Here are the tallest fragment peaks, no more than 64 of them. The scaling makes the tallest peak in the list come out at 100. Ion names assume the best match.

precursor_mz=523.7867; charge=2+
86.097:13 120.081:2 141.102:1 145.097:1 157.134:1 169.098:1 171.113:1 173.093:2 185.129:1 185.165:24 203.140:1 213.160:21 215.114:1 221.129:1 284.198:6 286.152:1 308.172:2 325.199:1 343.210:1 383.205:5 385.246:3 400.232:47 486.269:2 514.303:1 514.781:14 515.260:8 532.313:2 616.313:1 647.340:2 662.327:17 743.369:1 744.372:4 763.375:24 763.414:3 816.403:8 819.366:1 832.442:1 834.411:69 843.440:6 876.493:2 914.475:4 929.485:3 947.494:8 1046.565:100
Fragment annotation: 400.23 y(4) | 515.26 y(5) | 662.33 y(6) | 763.38 y(7) | 834.41 y(8) | 947.49 y(9) | 213.16 b(2) | 284.20 b(3) | 385.25 b(4) | 532.31 b(5) | 647.34 b(6) | 486.27 b(9)²⁺ | 215.11 y(2)-NH3 | 286.15 y(3)-NH3 | 383.21 y(4)-NH3 | 816.40 y(8)-H2O | 929.49 y(9)-H2O | 514.30 b(5)-H2O | 185.17 a(2) | 514.78 prec-H2O²⁺ | 1046.57 prec | 141.10 internal PA-CO | 145.10 internal AT-CO | 157.13 internal LA-CO | 169.10 internal PA | 173.09 internal AT | 185.13 internal LA | 325.20 internal PAR | 86.10 L/I immonium | 120.08 F immonium
First choice: VLATFDPARG (confidence 99%)
PTMs: none
Theoretical neutral mass: 1045.5556 Da
Error: +3.1 ppm
Bond coverage: 7 of 9
Source protein: Stanniocalcin-2 (STC2, O76061)
Protein positions: 15-24
Precursor neutral mass: 1045.559 Da
Stretches of unproven order: P7-R9

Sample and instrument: Sample origin: Homo sapiens. Sample conditions: run type: fraction series; strain: SK-N-MC expressing HLA-A*02:01; material: cells; health: Ewing sarcoma; treatment: untreated; extract: HLA class I peptides (bb7.2 immunoprecipitation); fraction: 7. Protease digestion: not performed. Source instrument: Orbitrap Fusion.